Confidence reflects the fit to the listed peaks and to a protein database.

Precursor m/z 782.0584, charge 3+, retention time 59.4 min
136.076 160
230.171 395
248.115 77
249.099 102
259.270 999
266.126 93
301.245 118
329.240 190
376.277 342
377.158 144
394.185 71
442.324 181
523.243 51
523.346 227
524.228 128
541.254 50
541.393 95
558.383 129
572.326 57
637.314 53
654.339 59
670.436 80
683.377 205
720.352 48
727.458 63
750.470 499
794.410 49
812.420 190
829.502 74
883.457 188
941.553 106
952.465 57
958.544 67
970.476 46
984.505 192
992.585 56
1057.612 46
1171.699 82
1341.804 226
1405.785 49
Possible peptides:
  QHQFITSQYNITAEC[Carbamidomethyl]FK[TMT6plex], 0.99
Modified residues: carbamidomethylation on C15 and a TMT 6/10/11-plex tag on K17; Formula: C102[13C]4H159N26[15N]O31S; Calculated monoisotopic mass: 2343.1521 Da; Matched intensity: 48%; Backbone bonds with an ion: 11 of 16; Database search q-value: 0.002; Protein: Spore coat protein F-like protein YhcQ (yhcQ, P54601); Protein's organism: Bacillus subtilis; Neutral mass: 2343.153 Da
Peak identities: {"y1": 376.277, "y2": 523.346, "y3": 683.377, "y4": 812.420, "y5": 883.457, "y6": 984.505, "b2": 266.126, "b3": 394.185, "b4": 541.254, "b5": 654.339, "b8": 970.476, "y4-H2O": 794.410, "b2-H2O": 248.115, "b2-NH3": 249.099, "b3-NH3": 377.158, "b4-H2O": 523.243, "b4-NH3": 524.228, "b5-NH3": 637.314, "b8-H2O": 952.465, "imm(Y)": 136.076, "intact tag": 230.171}

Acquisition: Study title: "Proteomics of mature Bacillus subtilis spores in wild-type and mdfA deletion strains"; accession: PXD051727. The sample was taken from Bacillus subtilis PY79. Conditions of this sample: strain: PY79; material: mature spores; extract: high pH reversed-phase peptide fraction; fraction: 4. Proteolytic enzyme: trypsin. Run on Orbitrap Fusion.